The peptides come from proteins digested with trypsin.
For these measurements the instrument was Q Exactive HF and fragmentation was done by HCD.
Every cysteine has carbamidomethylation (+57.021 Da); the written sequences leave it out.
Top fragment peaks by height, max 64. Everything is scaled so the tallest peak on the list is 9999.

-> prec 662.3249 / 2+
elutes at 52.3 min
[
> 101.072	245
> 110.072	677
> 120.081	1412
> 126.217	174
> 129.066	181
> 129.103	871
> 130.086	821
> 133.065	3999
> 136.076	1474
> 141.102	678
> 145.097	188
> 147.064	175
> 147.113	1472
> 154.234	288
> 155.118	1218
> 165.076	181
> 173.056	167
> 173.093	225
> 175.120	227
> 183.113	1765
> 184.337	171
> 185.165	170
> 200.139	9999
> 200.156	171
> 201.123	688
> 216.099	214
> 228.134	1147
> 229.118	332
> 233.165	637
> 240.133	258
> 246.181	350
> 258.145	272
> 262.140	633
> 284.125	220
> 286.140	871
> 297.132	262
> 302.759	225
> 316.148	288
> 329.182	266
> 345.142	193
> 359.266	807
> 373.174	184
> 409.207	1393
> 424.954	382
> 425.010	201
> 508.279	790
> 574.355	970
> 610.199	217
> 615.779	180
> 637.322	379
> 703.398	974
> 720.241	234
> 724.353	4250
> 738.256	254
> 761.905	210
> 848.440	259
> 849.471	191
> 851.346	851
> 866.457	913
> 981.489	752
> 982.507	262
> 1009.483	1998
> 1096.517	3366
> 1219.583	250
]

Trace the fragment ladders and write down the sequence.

A precursor at m/z 662.3249 with charge 2+ means a neutral mass of 1322.635 Da.

From a start of water plus a proton (19.018), the y ions read from the C-terminal end:
y1 147.113: +128.095 = K
y2 246.181: +99.068 = V
y3 359.266: +113.085 = L/I
y5 574.355: +215.089 = possibly N + T, or Q + S (order not shown)
y6 703.398: +129.043 = E
y7 866.457: +163.059 = Y
y8 981.489: +115.032 = D
y9 1096.517: +115.028 = D
What is left from the last y ion to MH+: 227.13 = possibly A + R, or L/I + N, or Q + V (order not shown)

Result: <227.13>DDYE<215.089>LVK, incomplete where a mass is shown. L stands for leucine or isoleucine, which have the same mass.

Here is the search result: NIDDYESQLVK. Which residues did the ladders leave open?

227.13 = NI (calculated 227.127)
215.089 = SQ (calculated 215.091)
Total: 1322.635 Da calculated, 1322.635 Da from the precursor.

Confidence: 0.99
Fragment ions:
y(1): 147.11
y(2): 246.18
y(3): 359.27
y(5): 574.36
y(6): 703.40
y(7): 866.46
y(8): 981.49
y(9): 1096.52
b(2): 228.13
y(1)-H2O: 129.10
y(1)-NH3: 130.09
a(2): 200.14
internal ID-CO: 201.12
internal SQ: 216.10
internal ID: 229.12
internal SQL: 329.18
internal ESQ: 345.14
immonium Q: 101.07
immonium Y: 136.08